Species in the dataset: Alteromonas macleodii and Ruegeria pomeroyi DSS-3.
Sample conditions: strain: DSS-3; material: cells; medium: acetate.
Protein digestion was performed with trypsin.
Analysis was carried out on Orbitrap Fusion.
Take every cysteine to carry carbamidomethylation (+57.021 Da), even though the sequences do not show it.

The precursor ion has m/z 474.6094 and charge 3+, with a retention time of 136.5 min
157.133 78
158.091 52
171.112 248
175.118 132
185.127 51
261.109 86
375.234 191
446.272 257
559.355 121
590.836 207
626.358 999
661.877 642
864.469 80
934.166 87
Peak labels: 157.133 (AL-CO internal) | 158.091 (y1-NH3) | 171.112 (b2) | 175.118 (y1) | 185.127 (AL internal) | 375.234 (y3) | 446.272 (y4) | 559.355 (y5) | 590.836 (y10²⁺) | 626.358 (y11²⁺) | 661.877 (y12²⁺)
Matches: {"VAALFEPLLALSR with a sodium ion in place of a proton (+21.982 Da); the site is not settled": "90%"}
Protein match: Helicase, putative (SPO1417, Q5LTJ7)
Position in protein: 607-619